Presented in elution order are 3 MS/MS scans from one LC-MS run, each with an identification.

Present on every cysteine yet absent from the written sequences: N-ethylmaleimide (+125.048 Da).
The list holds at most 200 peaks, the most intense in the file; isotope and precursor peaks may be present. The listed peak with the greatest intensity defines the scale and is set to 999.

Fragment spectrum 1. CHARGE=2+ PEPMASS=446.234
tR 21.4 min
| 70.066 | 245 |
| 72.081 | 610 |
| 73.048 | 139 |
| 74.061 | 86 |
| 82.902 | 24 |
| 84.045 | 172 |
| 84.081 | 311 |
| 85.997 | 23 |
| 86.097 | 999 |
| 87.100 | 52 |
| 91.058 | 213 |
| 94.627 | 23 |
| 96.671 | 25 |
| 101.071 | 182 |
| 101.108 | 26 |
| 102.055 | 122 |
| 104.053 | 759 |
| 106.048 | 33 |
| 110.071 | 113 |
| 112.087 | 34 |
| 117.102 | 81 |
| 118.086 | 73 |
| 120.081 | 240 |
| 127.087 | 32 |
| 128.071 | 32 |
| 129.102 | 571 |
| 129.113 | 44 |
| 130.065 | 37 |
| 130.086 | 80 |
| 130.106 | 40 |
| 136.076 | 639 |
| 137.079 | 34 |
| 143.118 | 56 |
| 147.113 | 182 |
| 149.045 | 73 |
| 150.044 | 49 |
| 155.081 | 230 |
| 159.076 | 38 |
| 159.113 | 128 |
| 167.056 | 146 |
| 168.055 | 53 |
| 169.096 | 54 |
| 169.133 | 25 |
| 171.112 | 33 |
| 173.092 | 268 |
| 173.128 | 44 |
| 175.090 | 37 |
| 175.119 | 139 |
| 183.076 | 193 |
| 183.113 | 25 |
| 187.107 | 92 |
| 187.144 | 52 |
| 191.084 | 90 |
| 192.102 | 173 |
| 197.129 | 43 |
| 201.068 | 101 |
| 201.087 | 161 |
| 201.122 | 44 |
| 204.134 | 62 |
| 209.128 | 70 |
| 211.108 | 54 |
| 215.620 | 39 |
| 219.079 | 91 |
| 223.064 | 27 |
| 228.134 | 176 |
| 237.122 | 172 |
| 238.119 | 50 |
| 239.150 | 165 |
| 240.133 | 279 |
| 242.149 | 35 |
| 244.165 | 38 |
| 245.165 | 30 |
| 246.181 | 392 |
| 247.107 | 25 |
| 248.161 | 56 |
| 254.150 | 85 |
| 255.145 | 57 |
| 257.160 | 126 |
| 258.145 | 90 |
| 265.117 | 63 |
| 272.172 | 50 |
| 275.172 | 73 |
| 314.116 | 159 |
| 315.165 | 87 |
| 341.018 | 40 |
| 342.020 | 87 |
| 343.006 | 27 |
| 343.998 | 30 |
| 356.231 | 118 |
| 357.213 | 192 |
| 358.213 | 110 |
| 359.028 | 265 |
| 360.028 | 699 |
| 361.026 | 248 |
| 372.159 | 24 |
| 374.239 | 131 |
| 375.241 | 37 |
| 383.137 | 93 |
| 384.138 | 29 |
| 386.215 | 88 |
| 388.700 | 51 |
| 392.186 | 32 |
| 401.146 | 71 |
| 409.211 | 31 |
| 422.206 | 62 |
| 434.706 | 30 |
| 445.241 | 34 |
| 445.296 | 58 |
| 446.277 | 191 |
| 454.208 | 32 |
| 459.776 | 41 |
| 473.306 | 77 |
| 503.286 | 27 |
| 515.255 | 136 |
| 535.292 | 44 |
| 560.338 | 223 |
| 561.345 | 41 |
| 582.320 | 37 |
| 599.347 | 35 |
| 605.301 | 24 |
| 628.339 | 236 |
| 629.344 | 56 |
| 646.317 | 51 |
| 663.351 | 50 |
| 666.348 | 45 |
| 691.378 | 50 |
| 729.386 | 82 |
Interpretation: EAMSVQKV [0.99]
Intensity explained: 28%; Measured neutral mass: 890.453 Da; Order not fixed by the main ion series: E1-A2
Ions assigned: 118.086 = y1; 246.181 = y2; 374.239 = y3; 473.306 = y4; 560.338 = y5; 691.378 = y6; 201.087 = b2; 357.213 = y3-NH3; 183.076 = b2-H2O; 314.116 = b3-H2O; 401.146 = b4-H2O; 102.055 = a1; 173.092 = a2; 315.165 = int. SVQ; 72.081 = immonium V; 84.045 = immonium E-H2O; 84.081 = immonium K-NH3; 101.071 = immonium Q; 101.108 = immonium K; 104.053 = immonium M; 375.241 = y3 iso1; 561.345 = y5 iso1

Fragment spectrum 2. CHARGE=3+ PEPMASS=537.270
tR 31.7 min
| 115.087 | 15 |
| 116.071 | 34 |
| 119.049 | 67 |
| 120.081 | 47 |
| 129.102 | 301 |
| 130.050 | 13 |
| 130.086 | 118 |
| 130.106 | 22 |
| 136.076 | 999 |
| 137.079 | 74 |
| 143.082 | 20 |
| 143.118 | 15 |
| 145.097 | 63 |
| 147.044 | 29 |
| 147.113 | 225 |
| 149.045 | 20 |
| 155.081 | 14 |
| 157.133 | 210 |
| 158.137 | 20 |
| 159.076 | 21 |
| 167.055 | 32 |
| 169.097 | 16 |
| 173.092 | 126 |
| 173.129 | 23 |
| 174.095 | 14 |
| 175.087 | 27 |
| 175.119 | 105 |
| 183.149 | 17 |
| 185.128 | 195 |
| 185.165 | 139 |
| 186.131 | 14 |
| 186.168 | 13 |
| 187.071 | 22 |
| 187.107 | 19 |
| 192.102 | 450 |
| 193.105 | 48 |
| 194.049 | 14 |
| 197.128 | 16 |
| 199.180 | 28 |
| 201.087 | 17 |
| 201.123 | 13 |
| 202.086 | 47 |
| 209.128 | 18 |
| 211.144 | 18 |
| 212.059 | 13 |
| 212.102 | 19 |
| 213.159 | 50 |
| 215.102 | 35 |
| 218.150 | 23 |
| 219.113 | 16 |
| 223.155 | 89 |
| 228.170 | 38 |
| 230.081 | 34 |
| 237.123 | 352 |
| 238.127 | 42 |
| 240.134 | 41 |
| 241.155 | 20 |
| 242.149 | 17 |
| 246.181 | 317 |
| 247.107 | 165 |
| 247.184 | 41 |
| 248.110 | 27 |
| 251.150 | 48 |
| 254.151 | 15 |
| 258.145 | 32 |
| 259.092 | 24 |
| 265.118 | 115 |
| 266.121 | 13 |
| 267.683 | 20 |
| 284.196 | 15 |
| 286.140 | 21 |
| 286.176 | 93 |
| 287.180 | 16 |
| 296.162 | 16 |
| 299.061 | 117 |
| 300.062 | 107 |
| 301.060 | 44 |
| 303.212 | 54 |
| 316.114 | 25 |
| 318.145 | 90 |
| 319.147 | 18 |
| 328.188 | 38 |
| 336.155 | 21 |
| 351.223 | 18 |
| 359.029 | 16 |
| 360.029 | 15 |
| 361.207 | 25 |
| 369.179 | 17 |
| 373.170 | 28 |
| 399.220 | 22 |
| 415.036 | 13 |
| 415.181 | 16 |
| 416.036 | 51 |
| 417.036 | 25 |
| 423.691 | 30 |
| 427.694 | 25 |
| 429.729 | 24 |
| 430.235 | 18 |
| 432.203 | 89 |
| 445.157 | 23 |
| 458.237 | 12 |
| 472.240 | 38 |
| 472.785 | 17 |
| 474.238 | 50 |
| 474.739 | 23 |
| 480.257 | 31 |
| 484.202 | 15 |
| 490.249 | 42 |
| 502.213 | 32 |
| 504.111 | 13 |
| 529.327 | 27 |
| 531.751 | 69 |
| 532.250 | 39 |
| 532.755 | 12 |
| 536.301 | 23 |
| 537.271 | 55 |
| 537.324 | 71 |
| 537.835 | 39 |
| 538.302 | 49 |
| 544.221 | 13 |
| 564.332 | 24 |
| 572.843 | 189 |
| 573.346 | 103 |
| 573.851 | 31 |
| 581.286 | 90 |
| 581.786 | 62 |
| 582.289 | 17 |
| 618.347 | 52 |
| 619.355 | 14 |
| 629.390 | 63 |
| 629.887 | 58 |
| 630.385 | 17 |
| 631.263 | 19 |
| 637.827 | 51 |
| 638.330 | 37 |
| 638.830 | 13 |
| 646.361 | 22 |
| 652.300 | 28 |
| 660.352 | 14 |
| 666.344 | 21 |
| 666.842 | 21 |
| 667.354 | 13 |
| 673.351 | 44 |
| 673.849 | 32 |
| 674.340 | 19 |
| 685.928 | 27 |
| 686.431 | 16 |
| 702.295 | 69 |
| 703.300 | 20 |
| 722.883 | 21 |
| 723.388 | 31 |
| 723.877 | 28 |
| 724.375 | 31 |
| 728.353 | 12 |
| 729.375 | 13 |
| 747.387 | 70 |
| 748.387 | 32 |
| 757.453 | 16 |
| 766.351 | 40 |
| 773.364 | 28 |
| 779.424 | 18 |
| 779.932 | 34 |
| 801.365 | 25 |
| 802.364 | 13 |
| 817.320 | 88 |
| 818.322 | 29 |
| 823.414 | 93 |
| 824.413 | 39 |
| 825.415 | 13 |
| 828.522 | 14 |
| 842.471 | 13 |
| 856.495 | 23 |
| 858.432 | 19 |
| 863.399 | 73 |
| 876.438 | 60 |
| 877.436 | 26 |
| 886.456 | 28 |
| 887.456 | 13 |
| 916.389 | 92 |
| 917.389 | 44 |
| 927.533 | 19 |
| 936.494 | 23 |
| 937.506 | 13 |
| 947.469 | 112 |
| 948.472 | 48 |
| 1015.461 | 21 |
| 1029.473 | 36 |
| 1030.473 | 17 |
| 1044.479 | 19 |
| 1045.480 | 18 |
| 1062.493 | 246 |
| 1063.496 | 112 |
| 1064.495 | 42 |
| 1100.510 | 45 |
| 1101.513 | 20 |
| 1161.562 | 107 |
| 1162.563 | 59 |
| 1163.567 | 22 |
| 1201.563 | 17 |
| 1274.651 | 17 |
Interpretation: YTALVDAEEKEDVK [0.99]
Intensity explained: 59%; Organism: Rattus norvegicus; Measured neutral mass: 1608.788 Da; Order not fixed by the main ion series: Y1-T2
Ions assigned: 147.113 = y1; 246.181 = y2; 361.207 = y3; 490.249 = y4; 618.347 = y5; 747.387 = y6; 876.438 = y7; 947.469 = y8; 474.238 = y8^2; 1062.493 = y9; 531.751 = y9^2; 1161.562 = y10; 581.286 = y10^2; 1274.651 = y11; 637.827 = y11^2; 673.351 = y12^2; 265.118 = b2; 336.155 = b3; 129.102 = y1-H2O; 130.086 = y1-NH3; 228.170 = y2-H2O; 472.240 = y4-H2O; 729.375 = y6-H2O; 1044.479 = y9-H2O; 247.107 = b2-H2O; 318.145 = b3-H2O; 237.123 = a2; 537.271 = p^3; 145.097 = int. TA-CO; 155.081 = int. TA-H2O; 157.133 = int. AL-CO; 159.076 = int. DA-CO; 173.092 = int. TA; 185.128 = int. AL; 185.165 = int. LV-CO; 187.071 = int. DA; 187.107 = int. VD-CO; 201.087 = int. AE; 213.159 = int. LV; 215.102 = int. VD; 240.134 = int. EK-H2O; 258.145 = int. EK; 259.092 = int. EE; 284.196 = int. ALV; 286.140 = int. VDA; 286.176 = int. TAL; 316.114 = int. DAE; 328.188 = int. LVD; 373.170 = int. KED; 399.220 = int. ALVD; 415.181 = int. VDAE; 445.157 = int. DAEE; 502.213 = int. EKED; 136.076 = immonium Y; 130.106 = y1-H2O iso1; 137.079 = immonium Y iso1; 158.137 = int. AL-CO iso1; 174.095 = int. TA iso1; 186.131 = int. AL iso1; 186.168 = int. LV-CO iso1; 238.127 = a2 iso1; 247.184 = y2 iso1; 248.110 = b2-H2O iso1; 266.121 = b2 iso1; 287.180 = int. TAL iso1; 319.147 = b3-H2O iso1; 474.739 = y8^2 iso1; 532.250 = y9^2 iso1; 532.755 = y9^2 iso2; 581.786 = y10^2 iso1; 582.289 = y10^2 iso2; 619.355 = y5 iso1; 638.330 = y11^2 iso1; 638.830 = y11^2 iso2; 673.849 = y12^2 iso1; 748.387 = y6 iso1; 877.436 = y7 iso1; 948.472 = y8 iso1; 1045.480 = y9-H2O iso1; 1063.496 = y9 iso1; 1064.495 = y9 iso2; 1162.563 = y10 iso1; 1163.567 = y10 iso2

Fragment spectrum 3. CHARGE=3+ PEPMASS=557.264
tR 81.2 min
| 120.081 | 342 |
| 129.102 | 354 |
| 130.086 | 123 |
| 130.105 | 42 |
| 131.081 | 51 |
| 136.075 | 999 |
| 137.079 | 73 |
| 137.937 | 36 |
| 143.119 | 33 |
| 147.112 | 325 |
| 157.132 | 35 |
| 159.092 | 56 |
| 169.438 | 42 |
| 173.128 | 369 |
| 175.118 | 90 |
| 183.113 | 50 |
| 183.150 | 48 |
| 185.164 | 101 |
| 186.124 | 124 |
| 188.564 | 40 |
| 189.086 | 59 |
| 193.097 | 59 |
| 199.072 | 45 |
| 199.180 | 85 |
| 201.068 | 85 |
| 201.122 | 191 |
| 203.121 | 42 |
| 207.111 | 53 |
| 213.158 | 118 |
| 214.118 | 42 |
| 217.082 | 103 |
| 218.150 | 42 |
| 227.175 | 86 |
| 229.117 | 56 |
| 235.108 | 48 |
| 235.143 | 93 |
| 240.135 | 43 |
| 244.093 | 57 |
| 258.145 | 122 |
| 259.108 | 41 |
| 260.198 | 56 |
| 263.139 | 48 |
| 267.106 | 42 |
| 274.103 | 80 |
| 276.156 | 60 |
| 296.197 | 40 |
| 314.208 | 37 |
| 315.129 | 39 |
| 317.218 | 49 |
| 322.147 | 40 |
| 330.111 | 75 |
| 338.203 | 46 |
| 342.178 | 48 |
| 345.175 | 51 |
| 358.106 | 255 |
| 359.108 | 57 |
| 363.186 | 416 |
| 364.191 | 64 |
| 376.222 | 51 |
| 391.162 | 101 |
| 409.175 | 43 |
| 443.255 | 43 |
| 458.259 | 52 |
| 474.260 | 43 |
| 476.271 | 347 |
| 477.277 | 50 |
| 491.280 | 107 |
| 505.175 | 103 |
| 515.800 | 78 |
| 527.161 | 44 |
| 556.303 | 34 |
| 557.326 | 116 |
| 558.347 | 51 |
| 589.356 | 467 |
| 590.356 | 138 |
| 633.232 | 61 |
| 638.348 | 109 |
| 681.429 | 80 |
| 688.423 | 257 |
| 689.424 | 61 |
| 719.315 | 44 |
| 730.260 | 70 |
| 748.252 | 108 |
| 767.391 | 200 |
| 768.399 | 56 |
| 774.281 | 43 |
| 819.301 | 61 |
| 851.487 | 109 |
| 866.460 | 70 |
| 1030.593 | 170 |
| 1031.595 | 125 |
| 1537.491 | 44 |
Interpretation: CEFQDAYVLLSEK [0.99]
Intensity explained: 71%; Measured neutral mass: 1668.770 Da; Order not fixed by the main ion series: C1-E2
Ions assigned: 147.112 = y1; 276.156 = y2; 363.186 = y3; 476.271 = y4; 589.356 = y5; 688.423 = y6; 851.487 = y7; 358.106 = b2; 505.175 = b3; 633.232 = b4; 748.252 = b5; 819.301 = b6; 129.102 = y1-H2O; 130.086 = y1-NH3; 258.145 = y2-H2O; 345.175 = y3-H2O; 458.259 = y4-H2O; 201.068 = a1; 330.111 = a2; 173.128 = int. LS-CO; 183.113 = int. LS-H2O; 185.164 = int. VL-CO; 189.086 = int. SE-CO; 199.072 = int. SE-H2O; 199.180 = int. LL-CO; 201.122 = int. LS; 207.111 = int. AY-CO; 213.158 = int. VL; 217.082 = int. SE; 227.175 = int. LL; 235.108 = int. AY; 235.143 = int. YV-CO; 244.093 = int. QD; 263.139 = int. YV; 296.197 = int. LLS-H2O; 314.208 = int. LLS; 315.129 = int. QDA; 376.222 = int. YVL; 391.162 = int. FQD; 120.081 = immonium F; 136.075 = immonium Y; 130.105 = y1-H2O iso1; 137.079 = immonium Y iso1; 359.108 = b2 iso1; 364.191 = y3 iso1; 477.277 = y4 iso1; 590.356 = y5 iso1; 689.424 = y6 iso1

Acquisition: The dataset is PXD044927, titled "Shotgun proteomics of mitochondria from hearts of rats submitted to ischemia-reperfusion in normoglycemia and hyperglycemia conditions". The specimen is from Rattus norvegicus. Mitochondria isolated from perfused hearts; proteins briefly run into SDS-PAGE, single band excised, trypsin digested; label-free LC-MS/MS on Q Exactive HF. Conditions of this sample: material: cardiac mitochondria; treatment: ex vivo ischemia-reperfusion; medium: hyperglycemic Krebs-Henseleit buffer. Protein digestion was performed with trypsin. The spectra were recorded on Q Exactive HF.